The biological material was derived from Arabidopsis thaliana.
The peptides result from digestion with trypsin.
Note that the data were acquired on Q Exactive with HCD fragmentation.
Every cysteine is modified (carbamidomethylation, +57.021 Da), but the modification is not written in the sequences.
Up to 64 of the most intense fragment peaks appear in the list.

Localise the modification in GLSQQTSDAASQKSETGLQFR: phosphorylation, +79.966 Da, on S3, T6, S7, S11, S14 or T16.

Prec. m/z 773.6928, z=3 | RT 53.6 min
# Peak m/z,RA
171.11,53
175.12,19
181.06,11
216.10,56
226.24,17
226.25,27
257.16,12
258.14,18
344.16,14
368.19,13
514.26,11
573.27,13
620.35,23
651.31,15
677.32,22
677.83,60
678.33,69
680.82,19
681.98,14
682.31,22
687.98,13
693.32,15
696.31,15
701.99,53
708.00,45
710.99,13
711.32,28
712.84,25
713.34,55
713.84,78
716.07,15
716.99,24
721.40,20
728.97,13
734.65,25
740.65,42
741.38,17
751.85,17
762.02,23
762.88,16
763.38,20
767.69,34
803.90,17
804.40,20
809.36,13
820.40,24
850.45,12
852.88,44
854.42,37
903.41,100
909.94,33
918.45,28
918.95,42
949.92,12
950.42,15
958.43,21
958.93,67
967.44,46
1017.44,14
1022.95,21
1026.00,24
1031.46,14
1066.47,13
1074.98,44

The site is S14, and the peptide is written GLSQQTSDAASQKS(ph)ETGLQFR. y6 at 721.40 and y7 at 850.45 can be matched with the modification on S14, but not with it on T16. Ion evidence (y9(2+) at 573.27 and y8 at 1017.44) fits S14, not S11. Modification at S14 explains y11(2+) at 680.82, y13(2+) at 751.85 and y8 at 1017.44; modification at S7 does not.

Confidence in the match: 95%
Annotated peaks: 171.11 -> b2, 175.12 -> y1, 216.10 -> internal-SQ, 257.16 -> internal-QK, 258.14 -> b3, 344.16 -> internal-SQQ, 368.19 -> b4-H2O, 514.26 -> b5, 573.27 -> y9(2+), 620.35 -> y5, 680.82 -> y11(2+), 687.98 -> y18(3+), 716.99 -> y19(3+), 721.40 -> y6, 751.85 -> y13(2+), 767.69 -> parent-H2O(3+), 803.90 -> y15-H3PO4(2+), 804.40 -> y15-H3PO4(2+) M+1, 809.36 -> y14(2+), 850.45 -> y7, 852.88 -> y15(2+), 854.42 -> y16-H3PO4(2+), 903.41 -> y16(2+), 918.45 -> y17-H3PO4(2+), 918.95 -> y17-H3PO4(2+) M+1, 958.43 -> y17-H2O(2+), 958.93 -> y17-NH3(2+), 967.44 -> y17(2+), 1017.44 -> y8, 1022.95 -> y18-NH3(2+), 1026.00 -> y19-H3PO4(2+), 1031.46 -> y18(2+), 1066.47 -> y19-NH3(2+), 1074.98 -> y19(2+)